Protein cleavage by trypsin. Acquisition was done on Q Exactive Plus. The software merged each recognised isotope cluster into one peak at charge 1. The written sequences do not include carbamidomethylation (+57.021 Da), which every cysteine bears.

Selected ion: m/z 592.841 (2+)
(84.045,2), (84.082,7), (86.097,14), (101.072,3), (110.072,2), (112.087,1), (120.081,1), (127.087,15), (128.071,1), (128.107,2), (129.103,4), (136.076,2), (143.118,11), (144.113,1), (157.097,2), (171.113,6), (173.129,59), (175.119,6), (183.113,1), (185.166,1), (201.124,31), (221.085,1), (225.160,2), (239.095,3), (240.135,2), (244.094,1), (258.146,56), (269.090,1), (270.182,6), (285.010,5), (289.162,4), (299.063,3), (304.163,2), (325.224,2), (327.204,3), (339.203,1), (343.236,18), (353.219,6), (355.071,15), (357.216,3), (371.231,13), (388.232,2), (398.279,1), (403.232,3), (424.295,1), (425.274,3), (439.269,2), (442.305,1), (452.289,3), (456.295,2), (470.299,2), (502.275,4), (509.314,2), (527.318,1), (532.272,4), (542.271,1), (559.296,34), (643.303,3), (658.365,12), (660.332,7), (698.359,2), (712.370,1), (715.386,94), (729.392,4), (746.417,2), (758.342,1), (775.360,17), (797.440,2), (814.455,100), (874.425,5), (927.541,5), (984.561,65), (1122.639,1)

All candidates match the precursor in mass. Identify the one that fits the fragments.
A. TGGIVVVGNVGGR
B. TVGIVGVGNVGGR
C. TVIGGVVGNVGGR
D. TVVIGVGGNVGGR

Best fit: B
The b and y ions that match come to 8 for A, 15 for B, 12 for C and 10 for D.

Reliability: near certain
Identified fragments: {"814.455": "y9", "715.386": "y8", "984.561": "y11", "173.129": "a2", "258.146": "b3", "559.296": "y6", "201.124": "b2", "343.236": "a4", "86.097": "imm. L/I", "371.231": "b4", "658.365": "y7", "143.118": "GI-CO internal", "353.219": "b4-H2O", "171.113": "GI internal", "270.182": "VGI internal", "175.119": "y1", "927.541": "y10", "289.162": "y3", "129.103": "VG-CO internal", "502.275": "y5", "452.289": "b5-H2O", "327.204": "GIVG internal", "698.359": "y8-NH3", "509.314": "b6-H2O", "240.135": "b3-H2O", "470.299": "b5", "157.097": "VG internal", "388.232": "y4", "442.305": "a5", "542.271": "y6-NH3", "112.087": "imm. R-NH3", "527.318": "b6", "183.113": "b2-H2O"}